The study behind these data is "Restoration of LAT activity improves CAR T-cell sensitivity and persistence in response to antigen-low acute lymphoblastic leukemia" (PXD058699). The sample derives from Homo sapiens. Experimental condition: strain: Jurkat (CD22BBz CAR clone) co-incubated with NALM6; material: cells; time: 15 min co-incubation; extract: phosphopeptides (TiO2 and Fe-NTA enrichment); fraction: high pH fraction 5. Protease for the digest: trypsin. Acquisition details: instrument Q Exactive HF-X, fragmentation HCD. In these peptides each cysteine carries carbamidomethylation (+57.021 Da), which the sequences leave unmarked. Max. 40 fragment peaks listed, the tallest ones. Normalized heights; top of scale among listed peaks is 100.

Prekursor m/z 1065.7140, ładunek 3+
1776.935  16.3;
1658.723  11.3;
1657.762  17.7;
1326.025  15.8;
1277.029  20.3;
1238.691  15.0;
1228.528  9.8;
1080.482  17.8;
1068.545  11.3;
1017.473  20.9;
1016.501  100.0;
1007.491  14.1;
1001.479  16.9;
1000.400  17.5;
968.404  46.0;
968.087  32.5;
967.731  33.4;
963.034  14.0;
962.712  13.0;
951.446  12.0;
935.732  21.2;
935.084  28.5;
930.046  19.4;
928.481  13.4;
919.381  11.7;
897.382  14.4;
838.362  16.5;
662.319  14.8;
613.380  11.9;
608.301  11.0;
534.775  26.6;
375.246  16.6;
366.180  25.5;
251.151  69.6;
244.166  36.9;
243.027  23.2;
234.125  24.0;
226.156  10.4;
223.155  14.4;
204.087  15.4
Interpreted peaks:
- 223.155: a(2)
- 226.156: y(2)-H2O
- 244.166: y(2)
- 251.151: b(2)
- 366.180: b(3)
- 534.775: y(11)-H3PO4^2
- 608.301: b(5)
- 613.380: y(6)
- 838.362: b(7)
- 928.481: y(9)
- 951.446: b(8)
- 1068.545: y(11)-H3PO4
- 1080.482: b(9)
Proposed sequence: IHDLEDDLEM[+15.9949]S[+79.9663]S[+79.9663]DAS[+79.9663]DAS[+79.9663]GEEGGRVPK
Conf.: fairly confident, 85%
Close rivals: anything else [doubtful, 15%]
Mass error: +2.7 ppm
Share of listed intensity explained: 31%
Protein match: General transcription factor IIF subunit 1 (GTF2F1, P35269)
Protein positions: 207-233
Protein's organism: Homo sapiens
Precursor neutral mass: 3194.120 Da
Residues the ladder does not order: I1-H2, L4-E5, M10-S18, G19-E21, G22-V25, P26-K27